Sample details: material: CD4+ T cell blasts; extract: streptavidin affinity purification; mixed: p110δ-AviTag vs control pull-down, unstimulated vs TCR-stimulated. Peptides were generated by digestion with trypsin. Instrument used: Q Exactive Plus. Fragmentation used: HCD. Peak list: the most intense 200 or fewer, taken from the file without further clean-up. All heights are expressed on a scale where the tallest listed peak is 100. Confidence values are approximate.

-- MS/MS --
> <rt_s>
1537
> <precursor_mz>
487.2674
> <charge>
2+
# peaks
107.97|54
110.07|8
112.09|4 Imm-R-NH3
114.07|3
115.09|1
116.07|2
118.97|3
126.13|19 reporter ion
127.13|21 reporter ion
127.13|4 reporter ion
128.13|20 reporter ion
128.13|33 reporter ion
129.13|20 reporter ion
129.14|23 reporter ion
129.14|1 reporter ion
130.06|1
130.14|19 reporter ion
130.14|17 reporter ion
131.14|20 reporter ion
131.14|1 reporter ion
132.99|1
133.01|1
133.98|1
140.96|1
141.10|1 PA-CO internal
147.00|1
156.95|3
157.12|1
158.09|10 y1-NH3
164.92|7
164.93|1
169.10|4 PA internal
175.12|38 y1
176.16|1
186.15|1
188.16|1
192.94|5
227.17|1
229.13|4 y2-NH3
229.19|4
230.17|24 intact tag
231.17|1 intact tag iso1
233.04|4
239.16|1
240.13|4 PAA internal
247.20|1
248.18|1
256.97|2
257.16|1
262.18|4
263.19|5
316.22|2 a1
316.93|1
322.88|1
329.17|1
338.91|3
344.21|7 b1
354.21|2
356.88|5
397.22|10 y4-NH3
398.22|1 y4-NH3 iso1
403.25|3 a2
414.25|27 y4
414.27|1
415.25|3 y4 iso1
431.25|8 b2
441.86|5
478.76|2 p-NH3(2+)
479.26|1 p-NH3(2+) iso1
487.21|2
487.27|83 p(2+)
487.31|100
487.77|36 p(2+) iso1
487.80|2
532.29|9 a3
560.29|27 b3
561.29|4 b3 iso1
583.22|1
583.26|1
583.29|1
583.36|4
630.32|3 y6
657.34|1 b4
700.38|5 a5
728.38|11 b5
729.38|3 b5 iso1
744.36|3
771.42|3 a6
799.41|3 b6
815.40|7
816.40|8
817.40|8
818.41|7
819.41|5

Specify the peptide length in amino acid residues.
7 amino acid residues.

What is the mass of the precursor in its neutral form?
The neutral mass is 972.520 Da, from (m/z − 1.00728) × 2.

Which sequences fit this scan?
[TMT6plex]-NSEPAAR, probability 98%

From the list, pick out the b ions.
b1, b2, b3, b4, b5 and b6.